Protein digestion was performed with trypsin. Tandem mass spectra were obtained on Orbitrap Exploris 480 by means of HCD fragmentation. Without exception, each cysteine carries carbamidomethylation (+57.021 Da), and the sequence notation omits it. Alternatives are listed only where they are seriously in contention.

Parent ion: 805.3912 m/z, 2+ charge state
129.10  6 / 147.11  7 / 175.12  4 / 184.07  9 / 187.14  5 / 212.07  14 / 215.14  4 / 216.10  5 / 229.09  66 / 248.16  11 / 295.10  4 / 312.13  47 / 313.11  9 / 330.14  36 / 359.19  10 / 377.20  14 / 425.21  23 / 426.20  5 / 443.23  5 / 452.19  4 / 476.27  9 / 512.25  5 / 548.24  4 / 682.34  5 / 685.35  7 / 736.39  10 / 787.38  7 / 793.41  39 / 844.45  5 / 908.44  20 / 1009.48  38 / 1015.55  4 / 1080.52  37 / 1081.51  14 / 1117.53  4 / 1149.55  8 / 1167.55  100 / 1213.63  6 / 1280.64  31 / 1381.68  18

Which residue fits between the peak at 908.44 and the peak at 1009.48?
Gap 101.04: threonine (T), residue mass 101.05.

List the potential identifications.
NNTLSATDGPYVETK 0.99

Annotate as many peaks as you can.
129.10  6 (y1-H2O) / 147.11  7 (y1) / 175.12  4 (?) / 184.07  9 (?) / 187.14  5 (int(TL-CO)) / 212.07  14 (b2-NH3) / 215.14  4 (int(TL)) / 216.10  5 (int(NT)) / 229.09  66 (b2) / 248.16  11 (y2) / 295.10  4 (?) / 312.13  47 (b3-H2O) / 313.11  9 (b3-NH3) / 330.14  36 (b3) / 359.19  10 (y3-H2O) / 377.20  14 (y3) / 425.21  23 (b4-H2O) / 426.20  5 (b4-NH3) / 443.23  5 (b4) / 452.19  4 (?) / 476.27  9 (y4) / 512.25  5 (b5-H2O) / 548.24  4 (?) / 682.34  5 (y13-H2O++) / 685.35  7 (?) / 736.39  10 (y6) / 787.38  7 (?) / 793.41  39 (y7) / 844.45  5 (?) / 908.44  20 (y8) / 1009.48  38 (y9) / 1015.55  4 (?) / 1080.52  37 (y10) / 1081.51  14 (?) / 1117.53  4 (?) / 1149.55  8 (y11-H2O) / 1167.55  100 (y11) / 1213.63  6 (?) / 1280.64  31 (y12) / 1381.68  18 (y13)

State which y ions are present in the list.
y1, y2, y3, y4, y6, y7, y8, y9, y10, y11, y12 and y13.